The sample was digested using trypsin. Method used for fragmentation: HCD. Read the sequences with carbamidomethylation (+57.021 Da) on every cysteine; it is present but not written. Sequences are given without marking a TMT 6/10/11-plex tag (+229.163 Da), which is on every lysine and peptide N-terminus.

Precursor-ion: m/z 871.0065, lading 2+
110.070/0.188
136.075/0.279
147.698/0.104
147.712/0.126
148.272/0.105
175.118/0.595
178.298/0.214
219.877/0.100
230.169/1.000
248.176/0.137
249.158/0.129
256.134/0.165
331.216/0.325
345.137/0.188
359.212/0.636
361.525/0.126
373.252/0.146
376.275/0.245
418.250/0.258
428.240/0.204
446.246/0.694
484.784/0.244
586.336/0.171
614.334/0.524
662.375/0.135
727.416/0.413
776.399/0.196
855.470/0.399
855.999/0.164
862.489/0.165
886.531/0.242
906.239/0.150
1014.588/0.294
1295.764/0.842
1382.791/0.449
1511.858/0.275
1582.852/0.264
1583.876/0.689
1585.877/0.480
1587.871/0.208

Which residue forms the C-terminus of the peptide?
Arginine, R.

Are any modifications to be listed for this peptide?
No, there is none to report.

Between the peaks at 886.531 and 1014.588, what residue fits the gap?
A residue mass of 128.059, that of glutamine (Q), matches the observed gap of 128.057.

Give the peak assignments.
y1+ 175.118, cleaved tag 230.169, a1+ 331.216, b1+ 359.212, y3+ 373.252, a2+ 418.250, b2+ 446.246, a4+ 586.336, b4+ 614.334, b5+ 727.416, b6+ 855.470, prec-NH3++ 862.489, y8+ 886.531, y9+ 1014.588, y12+ 1295.764, y13+ 1382.791

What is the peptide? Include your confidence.
ESPAIQLASLEVVR
Match probability: 99%

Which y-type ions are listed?
y1, y3, y8, y9, y12 and y13.

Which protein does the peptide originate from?
HEAT repeat-containing protein 5A (Heatr5a, Q5PRF0, Mus musculus), residues 1618 to 1631.

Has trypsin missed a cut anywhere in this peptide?
None.